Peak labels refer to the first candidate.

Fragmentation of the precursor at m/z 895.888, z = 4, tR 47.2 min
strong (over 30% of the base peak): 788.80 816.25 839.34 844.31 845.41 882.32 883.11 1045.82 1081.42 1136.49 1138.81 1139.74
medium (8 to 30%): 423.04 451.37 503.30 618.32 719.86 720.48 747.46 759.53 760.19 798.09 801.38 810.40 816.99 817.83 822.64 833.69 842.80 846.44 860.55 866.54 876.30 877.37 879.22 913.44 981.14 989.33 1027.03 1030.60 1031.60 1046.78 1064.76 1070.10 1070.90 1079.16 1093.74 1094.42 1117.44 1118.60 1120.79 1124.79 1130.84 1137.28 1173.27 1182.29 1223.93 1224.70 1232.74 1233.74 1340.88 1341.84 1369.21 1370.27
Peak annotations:
mz,ion
503.30,y4
618.32,y5
747.46,y6
844.31,y7
451.37,y8^2+
1030.60,y9
1117.44,y10
719.86,b13^2+
798.09,b15^2+
866.54,b16^2+
981.14,b18^2+
1045.82,b19^2+
1081.42,b20^2+
1138.81,b21^2+
1182.29,b22^2+
1232.74,b23^2+
1340.88,b25^2+
1369.21,b26^2+
1027.03,b29^3+
1070.10,b30^3+
1093.74,b31^3+
1173.27,b22-H2O^2+
1136.49,y31^3+ or b32^3+
845.41,y7 isotope
1031.60,y9 isotope
Peptide: SSHQDATDPEALWGVHQTEADSTSEGPEDEAQR [0.99]
Mods: none; Chemical formula: C146H218N44O62; Monoisotopic mass: 3579.5258 Da; Backbone bonds with an ion: 17 of 32; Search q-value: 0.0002; Measured neutral mass: 3579.523 Da; Order not fixed by the main ion series: S1-W13, G14-V15, Q17-T18, Q32-R33

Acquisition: The specimen is from Mus musculus. Conditions of this sample: run type: fraction series; material: brain; extract: whole proteome, in-gel tryptic digest; fraction: 3. Digestion enzyme: trypsin. These are CID spectra acquired on LTQ Orbitrap. Fragment tolerance: 0.5 m/z.